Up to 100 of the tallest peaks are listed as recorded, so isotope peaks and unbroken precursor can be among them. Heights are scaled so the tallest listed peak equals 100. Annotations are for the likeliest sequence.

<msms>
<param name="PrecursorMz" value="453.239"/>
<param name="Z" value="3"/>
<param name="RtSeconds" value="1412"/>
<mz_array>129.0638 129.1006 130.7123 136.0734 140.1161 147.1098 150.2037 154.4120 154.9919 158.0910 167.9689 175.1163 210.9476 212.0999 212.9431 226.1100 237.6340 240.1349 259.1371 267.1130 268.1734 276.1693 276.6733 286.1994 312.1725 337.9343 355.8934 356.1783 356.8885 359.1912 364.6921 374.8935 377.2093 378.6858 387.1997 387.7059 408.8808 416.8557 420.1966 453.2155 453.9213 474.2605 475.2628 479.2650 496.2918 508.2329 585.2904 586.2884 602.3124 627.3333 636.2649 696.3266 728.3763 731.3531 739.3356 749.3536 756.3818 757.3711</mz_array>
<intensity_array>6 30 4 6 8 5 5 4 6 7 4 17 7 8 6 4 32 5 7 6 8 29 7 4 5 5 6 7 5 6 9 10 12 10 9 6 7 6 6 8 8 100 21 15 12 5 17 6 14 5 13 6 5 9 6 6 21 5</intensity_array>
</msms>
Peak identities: 474.2605 -> y4+, 237.6340 -> y4++, 475.2628 -> y4+ 13C, 175.1163 -> y1+, 585.2904 -> y5-NH3+, 479.2650 -> b4-NH3+, 602.3124 -> y5+, 496.2918 -> b4+, 377.2093 -> y3+, 378.6858 -> b6++, 731.3531 -> y6+, 268.1734 -> b2-NH3+, 212.0999 -> PN internal, 259.1371 -> y2-NH3+, 158.0910 -> y1-NH3+, 586.2884 -> y5-NH3+ 13C, 627.3333 -> b5+, 240.1349 -> b4-NH3++
Proposed sequence: KRPNMEQPTTR (very strong)
Formula: C55H96N20O18S
Bond coverage: 6 of 10
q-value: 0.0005
Order not shown by the fragments: K1-N4

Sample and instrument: Conditions of this sample: organism: Nicotiana benthamiana. Digestion was done with trypsin. Instrument and fragmentation method: Orbitrap Exploris 480, HCD.